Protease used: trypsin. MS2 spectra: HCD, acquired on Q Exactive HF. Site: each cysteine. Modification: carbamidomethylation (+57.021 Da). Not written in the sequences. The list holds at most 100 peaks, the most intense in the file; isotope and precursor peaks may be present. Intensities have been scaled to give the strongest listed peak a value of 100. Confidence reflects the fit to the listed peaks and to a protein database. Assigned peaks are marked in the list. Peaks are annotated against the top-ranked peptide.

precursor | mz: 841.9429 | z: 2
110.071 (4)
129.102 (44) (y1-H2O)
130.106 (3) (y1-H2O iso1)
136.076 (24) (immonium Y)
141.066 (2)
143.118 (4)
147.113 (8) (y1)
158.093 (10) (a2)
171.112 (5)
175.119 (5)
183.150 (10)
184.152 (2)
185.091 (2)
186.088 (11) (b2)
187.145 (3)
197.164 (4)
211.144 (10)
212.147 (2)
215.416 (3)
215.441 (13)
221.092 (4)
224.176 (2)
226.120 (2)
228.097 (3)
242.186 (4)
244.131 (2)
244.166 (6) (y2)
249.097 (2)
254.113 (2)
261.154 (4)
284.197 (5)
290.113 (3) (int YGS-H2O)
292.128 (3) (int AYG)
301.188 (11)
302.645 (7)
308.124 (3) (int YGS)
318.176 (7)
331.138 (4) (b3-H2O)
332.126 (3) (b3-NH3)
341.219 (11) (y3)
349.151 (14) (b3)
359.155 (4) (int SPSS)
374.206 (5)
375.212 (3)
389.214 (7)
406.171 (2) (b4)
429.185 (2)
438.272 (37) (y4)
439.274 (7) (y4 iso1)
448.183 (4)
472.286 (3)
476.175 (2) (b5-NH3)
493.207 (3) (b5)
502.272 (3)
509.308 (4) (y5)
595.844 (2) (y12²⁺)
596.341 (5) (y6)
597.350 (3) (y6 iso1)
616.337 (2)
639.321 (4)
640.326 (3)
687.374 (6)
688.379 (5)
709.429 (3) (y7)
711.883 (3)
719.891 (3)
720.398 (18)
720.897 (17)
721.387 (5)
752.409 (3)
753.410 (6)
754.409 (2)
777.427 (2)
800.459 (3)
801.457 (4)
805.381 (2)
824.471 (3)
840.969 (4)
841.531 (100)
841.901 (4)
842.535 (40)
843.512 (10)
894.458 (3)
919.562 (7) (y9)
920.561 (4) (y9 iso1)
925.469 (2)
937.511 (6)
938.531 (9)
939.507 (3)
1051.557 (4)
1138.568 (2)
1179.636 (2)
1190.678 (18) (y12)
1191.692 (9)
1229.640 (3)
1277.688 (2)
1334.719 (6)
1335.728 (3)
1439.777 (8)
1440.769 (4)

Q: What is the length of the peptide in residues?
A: Peptide length = 17 residues.

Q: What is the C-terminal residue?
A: Lysine (K).

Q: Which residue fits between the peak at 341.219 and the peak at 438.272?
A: Here the gap is 97.053, a match for proline (P) with its residue mass of 97.053.

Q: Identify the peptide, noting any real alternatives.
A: NAYGSPSSPLLSAPPPK, 0.99